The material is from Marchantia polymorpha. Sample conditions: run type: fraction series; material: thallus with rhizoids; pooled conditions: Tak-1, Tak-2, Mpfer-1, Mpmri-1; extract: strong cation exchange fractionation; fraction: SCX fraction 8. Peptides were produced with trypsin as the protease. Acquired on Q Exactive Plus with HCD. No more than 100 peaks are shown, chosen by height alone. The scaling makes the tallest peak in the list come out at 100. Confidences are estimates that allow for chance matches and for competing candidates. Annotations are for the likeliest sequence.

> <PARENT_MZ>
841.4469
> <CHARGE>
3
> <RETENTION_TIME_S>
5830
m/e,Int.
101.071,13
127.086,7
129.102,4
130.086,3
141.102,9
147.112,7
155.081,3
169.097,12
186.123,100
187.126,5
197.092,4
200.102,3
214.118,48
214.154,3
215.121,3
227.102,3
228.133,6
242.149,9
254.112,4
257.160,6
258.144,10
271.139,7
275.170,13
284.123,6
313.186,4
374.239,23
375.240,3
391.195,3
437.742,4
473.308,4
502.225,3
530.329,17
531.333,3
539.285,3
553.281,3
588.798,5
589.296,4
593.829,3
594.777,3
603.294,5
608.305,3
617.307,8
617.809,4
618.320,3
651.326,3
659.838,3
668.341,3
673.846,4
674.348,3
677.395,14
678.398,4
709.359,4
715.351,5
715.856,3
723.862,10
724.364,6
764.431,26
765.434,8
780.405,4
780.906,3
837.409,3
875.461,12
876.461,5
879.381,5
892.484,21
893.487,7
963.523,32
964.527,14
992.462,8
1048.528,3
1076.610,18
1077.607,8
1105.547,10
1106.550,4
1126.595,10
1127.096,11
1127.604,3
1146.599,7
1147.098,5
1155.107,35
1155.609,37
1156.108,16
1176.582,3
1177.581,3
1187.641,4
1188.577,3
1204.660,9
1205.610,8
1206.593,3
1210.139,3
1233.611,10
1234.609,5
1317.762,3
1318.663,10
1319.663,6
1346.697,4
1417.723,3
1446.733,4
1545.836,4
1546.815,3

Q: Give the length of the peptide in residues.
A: 23 residues in total.

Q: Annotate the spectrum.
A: y1 +K = 147.112; y2 +Q = 275.170; y3 +V = 374.239; y4 +V = 473.308; y5 +G = 530.329; y6 +F = 677.395; y7 +S = 764.431; y8 +Q = 892.484; y9 +A = 963.523; y10 +L = 1076.610; y11 +Q = 1204.660; y12 +L = 1317.762; y20^2+ = 1126.595; y21^2+ +G = 1155.107; b2 +NV = 214.118; b3 +G = 271.139; b11^2+ = 603.294; b12 +L = 1318.663; b12^2+ = 659.838; b13^2+ +Q = 723.862; b14^2+ +L = 780.405; y1-18 = 129.102; y1-17 = 130.086; y2-18 = 257.160; y2-17 = 258.144; y8-17 = 875.461; y8-18^2+ = 437.742; y11-17 = 1187.641; y11-18^2+ = 593.829; y21-17^2+ = 1146.599; b2-17 = 197.092; b3-17 = 254.112; b11-17^2+ = 594.777; b12-17^2+ = 651.326; b13-17^2+ = 715.351; a2 = 186.123; internal GP-28 = 127.086; internal GP = 155.081; internal AQ = 200.102; internal LQ-28 = 214.154; internal PE = 227.102; internal VQ = 228.133; internal LQ = 242.149; internal GPE = 284.123; internal QLA = 313.186; internal SFGV = 391.195; Imm-Q = 101.071; a2 isotope = 187.126; b2 isotope = 215.121; y3 isotope = 375.240; y5 isotope = 531.333; y6 isotope = 678.398; b13-17^2+ isotope = 715.856; b13^2+ isotope = 724.364; y7 isotope = 765.434; b14^2+ isotope = 780.906; y8-17 isotope = 876.461; y8 isotope = 893.487; y9 isotope = 964.527; y10 isotope = 1077.607; y20^2+ isotope = 1127.096; y20^2+ 2nd isotope = 1127.604; y21-17^2+ isotope = 1147.098; y21^2+ isotope = 1155.609; y21^2+ 2nd isotope = 1156.108; b12 isotope = 1319.663

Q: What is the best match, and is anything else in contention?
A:
1) NVGPEITEHDLLQLAQSFGVVQK	99%

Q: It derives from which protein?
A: RRM domain-containing protein (AXG93_3040s1210, A0A176W113), residues 87 to 109 (other genes whose proteins hold it: 1).